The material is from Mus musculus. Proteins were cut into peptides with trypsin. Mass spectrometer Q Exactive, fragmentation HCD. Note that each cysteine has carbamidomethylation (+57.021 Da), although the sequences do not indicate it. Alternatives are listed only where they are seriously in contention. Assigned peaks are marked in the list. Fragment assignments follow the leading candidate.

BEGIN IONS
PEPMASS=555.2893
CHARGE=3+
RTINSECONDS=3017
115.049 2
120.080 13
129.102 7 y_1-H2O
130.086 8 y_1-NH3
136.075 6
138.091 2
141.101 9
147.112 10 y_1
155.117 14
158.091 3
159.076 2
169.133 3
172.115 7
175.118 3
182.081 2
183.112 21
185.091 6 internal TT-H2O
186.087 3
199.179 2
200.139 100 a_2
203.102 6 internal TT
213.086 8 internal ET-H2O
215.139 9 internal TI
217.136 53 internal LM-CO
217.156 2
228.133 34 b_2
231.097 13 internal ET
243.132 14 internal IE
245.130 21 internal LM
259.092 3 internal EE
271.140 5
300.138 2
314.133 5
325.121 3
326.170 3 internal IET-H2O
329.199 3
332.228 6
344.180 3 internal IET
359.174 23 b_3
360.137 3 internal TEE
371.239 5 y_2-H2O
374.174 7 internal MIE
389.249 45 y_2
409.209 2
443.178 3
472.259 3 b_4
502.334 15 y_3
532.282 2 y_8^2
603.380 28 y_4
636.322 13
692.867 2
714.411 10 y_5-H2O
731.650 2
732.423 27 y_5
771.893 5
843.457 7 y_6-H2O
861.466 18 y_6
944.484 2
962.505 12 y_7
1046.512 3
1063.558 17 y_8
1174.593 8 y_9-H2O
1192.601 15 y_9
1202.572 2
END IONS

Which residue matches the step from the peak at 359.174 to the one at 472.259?
The gap equals 113.085 and corresponds to leucine or isoleucine (L/I), which has a residue mass of 113.084.

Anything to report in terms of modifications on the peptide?
Yes, list a diglycine remnant of ubiquitin on K12.

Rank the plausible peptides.
NLMIETTEETIK[+114.0429]K
Reliability: 0.99
Close rivals: none